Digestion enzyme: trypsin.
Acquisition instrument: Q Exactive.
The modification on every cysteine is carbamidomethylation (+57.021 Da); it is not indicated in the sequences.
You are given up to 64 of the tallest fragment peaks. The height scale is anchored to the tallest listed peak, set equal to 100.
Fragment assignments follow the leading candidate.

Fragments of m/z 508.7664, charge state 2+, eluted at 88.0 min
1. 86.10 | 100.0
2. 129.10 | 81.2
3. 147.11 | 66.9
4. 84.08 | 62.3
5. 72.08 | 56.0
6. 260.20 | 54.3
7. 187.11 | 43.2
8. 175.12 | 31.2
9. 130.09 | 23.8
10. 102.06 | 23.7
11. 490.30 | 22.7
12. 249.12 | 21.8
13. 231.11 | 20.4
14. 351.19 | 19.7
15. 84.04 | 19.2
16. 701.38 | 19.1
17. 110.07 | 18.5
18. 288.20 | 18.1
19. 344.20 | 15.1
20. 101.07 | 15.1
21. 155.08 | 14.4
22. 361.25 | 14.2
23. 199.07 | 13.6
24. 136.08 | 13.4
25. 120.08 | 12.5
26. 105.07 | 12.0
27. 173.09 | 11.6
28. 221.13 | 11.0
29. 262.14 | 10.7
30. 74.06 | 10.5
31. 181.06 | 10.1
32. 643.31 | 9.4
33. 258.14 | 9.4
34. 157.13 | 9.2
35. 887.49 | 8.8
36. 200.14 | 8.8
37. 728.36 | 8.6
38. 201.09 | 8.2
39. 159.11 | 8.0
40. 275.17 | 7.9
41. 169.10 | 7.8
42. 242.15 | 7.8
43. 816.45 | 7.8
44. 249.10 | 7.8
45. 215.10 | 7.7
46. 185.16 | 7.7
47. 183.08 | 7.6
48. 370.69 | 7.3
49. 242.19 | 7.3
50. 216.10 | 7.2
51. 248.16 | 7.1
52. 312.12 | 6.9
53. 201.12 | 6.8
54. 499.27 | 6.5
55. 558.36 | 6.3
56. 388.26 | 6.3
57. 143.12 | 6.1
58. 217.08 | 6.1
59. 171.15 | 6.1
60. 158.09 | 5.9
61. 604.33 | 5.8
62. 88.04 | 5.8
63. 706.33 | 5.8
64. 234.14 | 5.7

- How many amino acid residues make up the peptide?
  A total of 9 residues.

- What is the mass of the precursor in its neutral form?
  1015.518 Da, i.e. (m/z − 1.00728) × 2.

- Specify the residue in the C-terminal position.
  It is lysine (K).

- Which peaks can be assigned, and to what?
  imm. V	72.08
imm. E-H2O	84.04
imm. K-NH3	84.08
imm. L/I	86.10
imm. Q	101.07
a_1	102.06
y_1-H2O	129.10
y_1-NH3	130.09
y_1	147.11
a_2	173.09
b_2-H2O	183.08
b_2	201.09
y_2-NH3	258.14
y_2	275.17
b_3-H2O	312.12
y_3	388.26
y_5	558.36
y_7	816.45
y_8	887.49

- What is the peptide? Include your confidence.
  EAEEAVIQK
Conf.: fairly high, 95%